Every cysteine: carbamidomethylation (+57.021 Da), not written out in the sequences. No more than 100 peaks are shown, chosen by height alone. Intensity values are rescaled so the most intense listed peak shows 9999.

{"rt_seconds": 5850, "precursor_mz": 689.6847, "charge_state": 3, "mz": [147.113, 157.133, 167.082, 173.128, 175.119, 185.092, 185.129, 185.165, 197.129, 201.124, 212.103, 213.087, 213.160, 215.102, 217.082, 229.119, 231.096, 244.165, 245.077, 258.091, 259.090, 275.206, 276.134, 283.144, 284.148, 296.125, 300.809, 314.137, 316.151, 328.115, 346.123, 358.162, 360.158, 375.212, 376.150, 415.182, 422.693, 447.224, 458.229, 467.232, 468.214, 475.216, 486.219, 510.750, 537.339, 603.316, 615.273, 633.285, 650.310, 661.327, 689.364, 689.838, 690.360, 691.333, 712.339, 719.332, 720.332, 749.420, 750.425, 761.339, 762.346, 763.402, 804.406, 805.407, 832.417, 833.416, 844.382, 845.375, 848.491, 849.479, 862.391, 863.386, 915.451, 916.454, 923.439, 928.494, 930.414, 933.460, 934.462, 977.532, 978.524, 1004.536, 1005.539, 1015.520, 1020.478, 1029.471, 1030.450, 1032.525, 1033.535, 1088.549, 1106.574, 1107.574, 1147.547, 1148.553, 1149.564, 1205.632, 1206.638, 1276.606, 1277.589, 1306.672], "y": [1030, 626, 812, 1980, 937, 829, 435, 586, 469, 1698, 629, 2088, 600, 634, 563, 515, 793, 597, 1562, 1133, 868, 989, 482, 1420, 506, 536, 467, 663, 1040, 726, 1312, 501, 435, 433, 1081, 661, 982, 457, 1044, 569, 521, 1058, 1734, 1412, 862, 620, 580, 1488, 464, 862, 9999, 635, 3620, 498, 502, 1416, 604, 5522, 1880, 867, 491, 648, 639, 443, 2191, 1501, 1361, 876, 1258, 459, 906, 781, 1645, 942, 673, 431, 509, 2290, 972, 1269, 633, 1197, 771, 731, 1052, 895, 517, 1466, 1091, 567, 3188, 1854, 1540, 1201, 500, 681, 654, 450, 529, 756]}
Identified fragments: y_1 = 147.113, y_2 = 275.206, y_4 = 537.339, y_6 = 749.420, y_6(2+) = 375.212, y_7 = 848.491, y_8 = 977.532, y_9 = 1106.574, y_10 = 1205.632, y_10(2+) = 603.316, y_11 = 1306.672, b_2 = 185.092, b_3 = 314.137, b_4 = 415.182, b_5 = 486.219, b_6 = 633.285, b_7 = 761.339, b_8 = 862.391, y_9-H2O = 1088.549, y_16-NH3(2+) = 933.460, b_2-H2O = 167.082, b_3-H2O = 296.125, b_5-H2O = 468.214, b_6-H2O = 615.273, b_8-H2O = 844.382, b_8-NH3 = 845.375, int VEE = 358.162, int PDY = 376.150, int VPDY = 475.216, y_6 13C = 750.425, b_7 13C = 762.346, b_8 13C = 863.386, y_9 13C = 1107.574, y_10 13C = 1206.638
Sequence: PSETAFQTVEEVPDYVKK
P(correct): 99%
Other possibilities: none in contention
Elemental formula: C93H143N21O32 | Monoisotopic mass: 2066.0208 Da | Mass error: +5.5 ppm | Backbone bonds with an ion: 14 of 17 | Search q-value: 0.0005 | Residues the ladder does not order: P1-S2, P13-D14, Y15-V16

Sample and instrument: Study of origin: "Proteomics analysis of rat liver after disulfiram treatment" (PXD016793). The sample under study is from Rattus norvegicus. Recorded for this sample: strain: Sprague-Dawley; material: liver; treatment: disulfiram; dose: 100 mg/kg body weight; medium: standard diet; time: 12 weeks. Digestion protease: trypsin. MS instrument: Q Exactive | fragmentation: HCD.